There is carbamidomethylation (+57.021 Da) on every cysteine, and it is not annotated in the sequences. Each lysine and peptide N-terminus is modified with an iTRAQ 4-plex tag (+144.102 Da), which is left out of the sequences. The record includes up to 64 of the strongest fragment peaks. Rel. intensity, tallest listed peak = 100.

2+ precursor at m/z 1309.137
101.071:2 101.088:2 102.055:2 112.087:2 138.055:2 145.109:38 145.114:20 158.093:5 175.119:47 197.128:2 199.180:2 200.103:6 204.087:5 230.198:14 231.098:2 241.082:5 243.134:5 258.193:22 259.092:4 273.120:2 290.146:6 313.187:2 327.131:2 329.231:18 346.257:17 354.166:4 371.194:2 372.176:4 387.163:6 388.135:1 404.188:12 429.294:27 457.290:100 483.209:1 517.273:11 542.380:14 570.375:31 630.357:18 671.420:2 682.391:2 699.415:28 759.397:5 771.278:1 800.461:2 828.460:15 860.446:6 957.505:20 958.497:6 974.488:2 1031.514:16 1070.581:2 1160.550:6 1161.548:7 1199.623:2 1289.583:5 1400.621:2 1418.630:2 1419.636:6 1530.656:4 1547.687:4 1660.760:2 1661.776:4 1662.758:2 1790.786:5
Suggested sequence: IAQLEEELEEEQ[Deamidated]GNTELINDR (confidence 0.98)
Modifications: deamidation on Q12 | Elemental formula: C106[13C]3H177N28[15N]O45 | Calculated mass: 2616.2524 Da | Explained intensity: 88% | Cleavages seen: 20 of 20 | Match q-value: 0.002 | Taxon: Mus musculus
Assignments:
101.071,imm. Q
102.055,imm. E
112.087,imm. R-17
145.109,whole tag
158.093,y1-17
175.119,y1
200.103,internal AQ
230.198,a1
231.098,internal TE
241.082,internal EE-18
243.134,internal LE
258.193,b1
259.092,internal EE
273.120,y2-17
290.146,y2
313.187,internal AQL
329.231,b2
354.166,internal LEE-18
371.194,internal QLE
372.176,internal LEE
387.163,y3-17
388.135,internal EEE
404.188,y3
429.294,a3
457.290,b3
517.273,y4
542.380,a4
570.375,b4
630.357,y5
671.420,a5
682.391,b5-17
699.415,b5
759.397,y6
800.461,a6
828.460,b6
860.446,y7
957.505,b7
974.488,y8
1031.514,y9
1070.581,b8
1160.550,y10
1161.548,y10+i
1199.623,b9
1289.583,y11
1400.621,y12-18
1418.630,y12
1530.656,y13-17
1547.687,y13
1660.760,y14
1661.776,y14+i

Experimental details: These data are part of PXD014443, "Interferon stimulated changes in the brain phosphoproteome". The specimen is from Mus musculus. Urea/thiourea lysis, reduction/alkylation, trypsin digestion, 4-plex iTRAQ labelling, phosphopeptide enrichment into single, multi and non-phosphorylated pools, offline HILIC fractionation (10 fractions), DDA on Q Exactive Plus. Experimental condition: material: primary astrocytes; extract: singly phosphorylated peptides; fraction: 2. Protease used: trypsin.